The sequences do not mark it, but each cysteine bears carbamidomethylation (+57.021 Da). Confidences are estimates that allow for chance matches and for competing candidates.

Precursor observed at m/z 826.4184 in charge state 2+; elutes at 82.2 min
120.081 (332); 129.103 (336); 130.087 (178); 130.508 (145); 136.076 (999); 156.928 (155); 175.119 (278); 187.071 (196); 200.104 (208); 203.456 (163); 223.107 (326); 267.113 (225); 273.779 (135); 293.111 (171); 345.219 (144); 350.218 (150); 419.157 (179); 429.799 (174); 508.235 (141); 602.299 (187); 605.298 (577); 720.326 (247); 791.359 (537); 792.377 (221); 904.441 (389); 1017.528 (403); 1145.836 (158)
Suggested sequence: VSYEGVLIADTNTNR
Confidence in the match: 90%
Next best: none close
Modified residues: none
Formula: C70H114N20O26
Matched intensity: 52%
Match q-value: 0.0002
Organism: Proteus mirabilis
Measured neutral mass: 1650.822 Da
Ions assigned:
imm(Y)	136.076
y1	175.119
EG internal	187.071
YE internal	293.111
y5	605.298
y6	720.326
y7	791.359
y8	904.441
y9	1017.528

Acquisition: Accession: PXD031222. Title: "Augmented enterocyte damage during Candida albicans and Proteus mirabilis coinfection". The study covers Candida albicans and Proteus mirabilis HI4320. The sample: strain: HI4320; medium: KBM cell culture medium; treatment: none (unconditioned medium); time: 5 h. The sample was digested using trypsin. Acquisition instrument: Q Exactive HF.